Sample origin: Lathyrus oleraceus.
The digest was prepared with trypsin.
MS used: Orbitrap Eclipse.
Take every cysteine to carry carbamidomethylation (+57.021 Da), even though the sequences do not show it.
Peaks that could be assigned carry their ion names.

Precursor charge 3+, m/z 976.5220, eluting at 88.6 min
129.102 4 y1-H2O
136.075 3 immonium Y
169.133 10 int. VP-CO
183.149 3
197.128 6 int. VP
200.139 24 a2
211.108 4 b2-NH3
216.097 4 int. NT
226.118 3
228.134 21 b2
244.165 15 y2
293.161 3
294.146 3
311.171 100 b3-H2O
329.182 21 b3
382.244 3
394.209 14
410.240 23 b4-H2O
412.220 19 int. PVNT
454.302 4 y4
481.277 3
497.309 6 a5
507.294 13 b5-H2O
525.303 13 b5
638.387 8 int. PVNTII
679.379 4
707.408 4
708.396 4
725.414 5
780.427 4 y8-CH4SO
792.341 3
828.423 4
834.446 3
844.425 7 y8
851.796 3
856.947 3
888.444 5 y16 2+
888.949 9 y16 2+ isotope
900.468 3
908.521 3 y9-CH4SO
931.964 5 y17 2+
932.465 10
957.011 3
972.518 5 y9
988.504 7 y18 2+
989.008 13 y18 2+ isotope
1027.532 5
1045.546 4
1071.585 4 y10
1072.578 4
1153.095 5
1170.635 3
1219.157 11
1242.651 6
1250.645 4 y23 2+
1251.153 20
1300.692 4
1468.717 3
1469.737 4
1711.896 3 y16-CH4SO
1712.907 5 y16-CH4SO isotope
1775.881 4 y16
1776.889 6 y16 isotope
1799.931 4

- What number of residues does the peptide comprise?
  It has 27 residues.

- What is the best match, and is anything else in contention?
  NLTVPVNTIISPSYEEVVKGEGM[Oxidation]PIPK
Assignment confidence: 95%

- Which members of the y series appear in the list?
  y2, y4, y8, y9, y10, y16, y17, y18 and y23.